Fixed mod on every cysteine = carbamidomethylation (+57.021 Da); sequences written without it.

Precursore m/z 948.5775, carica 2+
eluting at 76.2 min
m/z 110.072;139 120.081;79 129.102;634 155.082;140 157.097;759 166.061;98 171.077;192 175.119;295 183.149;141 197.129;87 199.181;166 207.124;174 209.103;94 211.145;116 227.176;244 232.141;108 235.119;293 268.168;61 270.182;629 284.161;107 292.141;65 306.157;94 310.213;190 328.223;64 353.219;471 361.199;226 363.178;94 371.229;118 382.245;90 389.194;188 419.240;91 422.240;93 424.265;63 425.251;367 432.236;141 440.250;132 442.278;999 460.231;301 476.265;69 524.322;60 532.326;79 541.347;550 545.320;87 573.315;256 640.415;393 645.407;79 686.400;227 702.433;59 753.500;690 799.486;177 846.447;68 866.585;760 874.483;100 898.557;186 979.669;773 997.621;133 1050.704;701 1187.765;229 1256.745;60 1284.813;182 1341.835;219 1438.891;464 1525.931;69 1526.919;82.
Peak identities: y1 +R = 175.119 | y2 +G = 232.141 | y4 +PL = 442.278 | y5 +V = 541.347 | y6 +V = 640.415 | y7 +L = 753.500 | y8 +L = 866.585 | y9 +L = 979.669 | y10 +A = 1050.704 | y11 +H = 1187.765 | y12 +P = 1284.813 | y13 +G = 1341.835 | y14 +P = 1438.891 | y15 +S = 1525.931 | b1 +(carb)-L = 157.097 | b2 +L = 270.182 | b3 +T = 371.229 | b8 = 846.447 | b12 = 1256.745 | y4-H2O = 424.265 | y4-NH3 = 425.251 | y5-NH3 = 524.322 | b3-H2O = 353.219 | b4-H2O = 440.250 | a1 = 129.102 | internal PG = 155.082 | internal PL-CO = 183.149 | internal VP = 197.129 | internal LL-CO = 199.181 | internal PH-CO = 207.124 | internal HA = 209.103 | internal PL = 211.145 | internal LL = 227.176 | internal PH = 235.119 | internal PLG = 268.168 | internal GPH = 292.141 | internal PHA = 306.157 | internal VPL = 310.213 | internal GPHA = 363.178 | internal PGPH = 389.194 | internal PHAL = 419.240 | internal PGPHA = 460.231 | internal PHALL = 532.326 | internal PGPHAL = 573.315 | internal PHALLL = 645.407 | immonium H = 110.072
Sequence: (carb)-LLTSPGPHALLLVVPLGR
Confidence: 99%
Competing matches: nothing close
Chemical formula: C88H150N24O22 | Precursor error: +2.5 ppm | Matched intensity: 85% | Bonds covered: 16 of 17 | Source protein: GTPase IMAP family member 4 (GIMAP4, Q9NUV9) | Precursor neutral mass: 1895.140 Da | Order not shown by the fragments: P15-L16

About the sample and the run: The analysed material came from Homo sapiens. MS/MS fragmentation: HCD.